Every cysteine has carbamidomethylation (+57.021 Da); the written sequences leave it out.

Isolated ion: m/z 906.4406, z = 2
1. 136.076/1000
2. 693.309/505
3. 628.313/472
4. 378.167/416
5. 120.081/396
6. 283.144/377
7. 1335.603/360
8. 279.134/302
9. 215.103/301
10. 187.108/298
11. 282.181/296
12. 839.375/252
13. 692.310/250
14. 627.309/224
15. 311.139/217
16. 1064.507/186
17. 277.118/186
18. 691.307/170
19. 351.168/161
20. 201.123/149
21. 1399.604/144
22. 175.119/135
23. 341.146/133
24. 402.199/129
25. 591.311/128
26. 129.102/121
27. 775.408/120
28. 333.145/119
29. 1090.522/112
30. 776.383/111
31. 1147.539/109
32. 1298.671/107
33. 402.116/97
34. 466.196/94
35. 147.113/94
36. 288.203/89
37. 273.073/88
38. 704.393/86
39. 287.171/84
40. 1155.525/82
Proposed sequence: ISVLGMM(+15.99)CEALSSELR
Probability: 0.55
Alternatives: ISVLGM(+15.99)MCEALSSELR (0.35)
Too few site-determining ions to place the modification firmly.
Measured neutral mass: 1810.867 Da
Peak assignments, assuming the first: 175.119 y1, 201.123 b2, 282.181 b3-H2O, 288.203 y2, 591.311 y5, 704.393 y6, 1064.507 y9, 1147.539 y10-CH4SO, 1335.603 y12-CH4SO, 1399.604 y12

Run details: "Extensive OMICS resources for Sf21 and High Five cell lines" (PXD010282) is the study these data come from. Organisms in this study: Spodoptera frugiperda and Trichoplusia ni. Experimental condition: strain: Sf21; material: cells; extract: tryptic peptides, high pH reversed-phase prefractionated; method: MaxQuant Andromeda peak list, HCD FTMS. The proteins were cleaved with trypsin. The peak lists were processed by MaxQuant, which moves fragments of known charge to their 1+ m/z.